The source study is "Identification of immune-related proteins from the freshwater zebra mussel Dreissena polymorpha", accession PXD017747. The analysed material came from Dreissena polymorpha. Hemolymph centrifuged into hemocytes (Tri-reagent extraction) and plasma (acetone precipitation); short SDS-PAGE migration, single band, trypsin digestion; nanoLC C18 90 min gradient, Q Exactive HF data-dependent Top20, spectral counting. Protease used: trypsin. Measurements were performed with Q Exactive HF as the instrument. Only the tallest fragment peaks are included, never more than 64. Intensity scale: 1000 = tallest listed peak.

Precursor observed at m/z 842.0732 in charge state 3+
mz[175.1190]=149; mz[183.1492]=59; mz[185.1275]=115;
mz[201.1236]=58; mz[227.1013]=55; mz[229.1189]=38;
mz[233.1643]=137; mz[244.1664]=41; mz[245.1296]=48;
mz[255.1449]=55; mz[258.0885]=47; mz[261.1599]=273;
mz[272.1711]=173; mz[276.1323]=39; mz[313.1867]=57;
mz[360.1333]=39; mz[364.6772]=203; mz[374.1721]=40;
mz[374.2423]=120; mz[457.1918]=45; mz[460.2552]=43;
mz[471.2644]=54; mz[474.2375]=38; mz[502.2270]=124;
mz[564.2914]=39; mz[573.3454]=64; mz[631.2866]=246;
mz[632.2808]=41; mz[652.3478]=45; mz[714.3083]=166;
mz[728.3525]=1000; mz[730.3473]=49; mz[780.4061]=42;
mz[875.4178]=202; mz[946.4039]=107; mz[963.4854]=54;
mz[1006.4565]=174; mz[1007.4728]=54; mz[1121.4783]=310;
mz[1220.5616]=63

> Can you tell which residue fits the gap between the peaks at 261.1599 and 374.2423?
Observed difference: 113.0824. Matching residue: leucine or isoleucine (L/I). Residue mass: 113.0841.

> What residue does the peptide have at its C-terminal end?
Arginine, R.

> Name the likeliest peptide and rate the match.
FLLAQPEFQETVDMFPC(+57.02)AQPR
Assignment confidence: 99%
Could also be: none

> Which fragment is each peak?
728.3525 = y6; 1121.4783 = y9; 261.1599 = b2; 631.2866 = y5; 364.6772 = y6^2+; 875.4178 = y7; 1006.4565 = y8; 272.1711 = y2; 175.1190 = y1; 233.1643 = a2; 502.2270 = internal QPEF; 374.2423 = b3; 185.1275 = internal LA; 573.3454 = b5; 1220.5616 = y10; 201.1236 = internal TV; 313.1867 = internal LAQ; 255.1449 = y2-NH3; 227.1013 = internal PE; 471.2644 = y4; 245.1296 = internal FP; 258.0885 = internal PC(+57.02); 374.1721 = internal PEF; 276.1323 = internal FQ; 360.1333 = internal C(+57.02)AQ